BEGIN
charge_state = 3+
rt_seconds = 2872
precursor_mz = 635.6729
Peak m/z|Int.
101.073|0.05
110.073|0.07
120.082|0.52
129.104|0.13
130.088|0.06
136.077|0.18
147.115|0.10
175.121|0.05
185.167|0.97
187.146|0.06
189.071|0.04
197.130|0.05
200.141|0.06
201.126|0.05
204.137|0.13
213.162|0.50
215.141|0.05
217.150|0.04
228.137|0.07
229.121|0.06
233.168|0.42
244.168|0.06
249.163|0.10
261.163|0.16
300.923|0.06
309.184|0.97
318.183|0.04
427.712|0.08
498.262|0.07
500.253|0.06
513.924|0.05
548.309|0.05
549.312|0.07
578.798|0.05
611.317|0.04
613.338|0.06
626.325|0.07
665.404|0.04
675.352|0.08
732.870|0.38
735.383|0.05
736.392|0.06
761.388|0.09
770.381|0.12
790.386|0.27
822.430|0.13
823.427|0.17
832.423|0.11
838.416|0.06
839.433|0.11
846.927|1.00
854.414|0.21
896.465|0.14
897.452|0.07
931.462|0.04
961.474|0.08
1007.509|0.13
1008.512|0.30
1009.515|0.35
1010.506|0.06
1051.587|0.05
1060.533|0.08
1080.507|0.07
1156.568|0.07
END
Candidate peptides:
1. LVIDDRIPEPMQSTYK (confidence 99%)
Precursor mass error: +13.4 ppm | Matched intensity: 47% | Backbone bonds with an ion: 10 of 15 | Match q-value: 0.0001 | Protein match: histidine kinase (KII88_08835, A0AB35G1C1) | Residues the ladder does not order: R6-I7, P8-E9, P10-M11, S13-Y15
Fragment ions:
y14^2	846.927
a2	185.167
b2	213.162
y12^2	732.870
y13^2	790.386
y7	854.414
Y immonium	136.077
y15^2	896.465
y1-18	129.104
y1	147.115
y11^2	675.352
y7^2	427.712
y9	1080.507
y4	498.262
y5	626.325
y1-17	130.088
y14-17^2	838.416
int IDDR	500.253
int ID	229.121
Q immonium	101.073
b9	1051.587
int ID-28	201.126

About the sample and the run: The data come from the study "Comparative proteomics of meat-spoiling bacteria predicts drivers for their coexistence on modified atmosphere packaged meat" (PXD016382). Experimental condition: material: bacterial cells; medium: meat simulation medium; time: exponential growth phase. The protease here was trypsin. Spectra were acquired by HCD fragmentation; the instrument was Q Exactive HF-X.